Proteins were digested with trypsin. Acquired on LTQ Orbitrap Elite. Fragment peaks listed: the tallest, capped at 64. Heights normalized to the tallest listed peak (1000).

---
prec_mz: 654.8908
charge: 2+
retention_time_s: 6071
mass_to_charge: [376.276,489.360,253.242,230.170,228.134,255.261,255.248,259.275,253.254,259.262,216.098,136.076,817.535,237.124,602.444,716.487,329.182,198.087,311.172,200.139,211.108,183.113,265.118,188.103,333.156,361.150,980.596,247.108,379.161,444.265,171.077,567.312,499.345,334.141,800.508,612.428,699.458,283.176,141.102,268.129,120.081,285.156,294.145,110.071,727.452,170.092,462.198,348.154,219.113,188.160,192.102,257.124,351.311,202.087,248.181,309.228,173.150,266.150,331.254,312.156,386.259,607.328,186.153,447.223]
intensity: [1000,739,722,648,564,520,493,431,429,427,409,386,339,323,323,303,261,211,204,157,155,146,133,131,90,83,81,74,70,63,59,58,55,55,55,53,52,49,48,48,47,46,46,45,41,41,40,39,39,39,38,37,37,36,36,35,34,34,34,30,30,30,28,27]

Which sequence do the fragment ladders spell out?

Precursor (2+) at m/z 654.8908: neutral mass 1307.767 Da.

y ions read from the C-terminal end; the starting point is water plus a proton (19.018):
y1 376.276: +357.258 = K(+229.16)
y2 489.360: +113.084 = L/I
y3 602.444: +113.084 = L/I
y4 716.487: +114.043 = N
y5 817.535: +101.048 = T
y6 980.596: +163.061 = Y
Subtracting the last y ion from MH+: 328.18 = residues not identified by this step

Start at 1.007 (a proton) and follow the b series from the N-terminus:
b2 228.134: +227.127 = maybe A + R, or L/I + N, or Q + V; order not shown
b3 329.182: +101.048 = T

These singly charged ions give only part of the sequence: (227.127 Da)TYTNLLK(tmt). L = Leu or Ile.

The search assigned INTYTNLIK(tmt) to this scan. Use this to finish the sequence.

227.127: IN, 227.127 by calculation
The whole peptide comes to 1307.765 Da, against 1307.767 measured.

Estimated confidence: very high
Annotated peaks: 136.076 = imm. Y, 188.103 = int. NT-CO, 198.087 = int. NT-H2O, 200.139 = a2, 211.108 = b2-NH3, 216.098 = int. NT, 228.134 = b2, 230.170 = tag ion, 237.124 = int. TY-CO, 247.108 = int. TY-H2O, 265.118 = int. TY, 311.172 = b3-H2O, 312.156 = b3-NH3, 329.182 = b3, 361.150 = int. NTY-H2O, 376.276 = y1, 379.161 = int. NTY, 489.360 = y2, 602.444 = y3, 699.458 = y4-NH3, 716.487 = y4, 800.508 = y5-NH3, 817.535 = y5, 980.596 = y6